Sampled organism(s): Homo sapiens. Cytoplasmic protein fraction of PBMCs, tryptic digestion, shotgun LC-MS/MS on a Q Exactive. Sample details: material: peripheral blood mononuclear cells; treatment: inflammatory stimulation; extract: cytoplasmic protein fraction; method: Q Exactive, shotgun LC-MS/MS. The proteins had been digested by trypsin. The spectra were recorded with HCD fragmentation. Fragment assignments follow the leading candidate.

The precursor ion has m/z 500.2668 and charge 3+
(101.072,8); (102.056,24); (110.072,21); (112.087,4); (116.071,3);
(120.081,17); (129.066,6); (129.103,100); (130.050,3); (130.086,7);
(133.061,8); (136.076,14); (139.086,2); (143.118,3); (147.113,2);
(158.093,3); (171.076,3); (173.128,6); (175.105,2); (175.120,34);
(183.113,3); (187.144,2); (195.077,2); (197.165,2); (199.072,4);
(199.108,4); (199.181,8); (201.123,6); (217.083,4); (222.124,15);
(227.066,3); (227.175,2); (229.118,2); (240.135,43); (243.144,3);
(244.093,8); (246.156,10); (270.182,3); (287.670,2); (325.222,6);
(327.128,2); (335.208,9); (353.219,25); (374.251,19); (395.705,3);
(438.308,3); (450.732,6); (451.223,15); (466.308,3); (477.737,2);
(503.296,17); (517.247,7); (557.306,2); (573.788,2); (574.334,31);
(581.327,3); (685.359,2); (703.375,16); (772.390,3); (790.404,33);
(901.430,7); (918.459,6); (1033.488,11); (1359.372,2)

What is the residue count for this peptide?
Peptide length = 13 residues.

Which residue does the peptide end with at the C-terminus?
R, arginine.

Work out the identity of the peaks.
175.120  y1
246.156  y2
374.251  y3
503.296  y4
574.334  y5
287.670  y5++
703.375  y6
790.404  y7
395.705  y7++
918.459  y8
1033.488  y9
517.247  y9++
573.788  y10++
240.135  b2
353.219  b3
466.308  b4
581.327  b5
158.093  y1-NH3
243.144  y4-H2O++
557.306  y5-NH3
685.359  y6-H2O
772.390  y7-H2O
901.430  y8-NH3
450.732  y8-H2O++
451.223  y8-NH3++
222.124  b2-H2O
335.208  b3-H2O
325.222  a3
438.308  a4
199.072  int. SE-H2O
199.181  int. IL-CO
201.123  int. LD-CO
217.083  int. SE
227.175  int. IL
229.118  int. LD
244.093  int. DQ
101.072  imm Q
102.056  imm E
112.087  imm R-NH3

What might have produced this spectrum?
[Gln->pyro-Glu]-QKILDQSEAEKAR
Conf.: high

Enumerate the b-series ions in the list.
b2, b3, b4 and b5.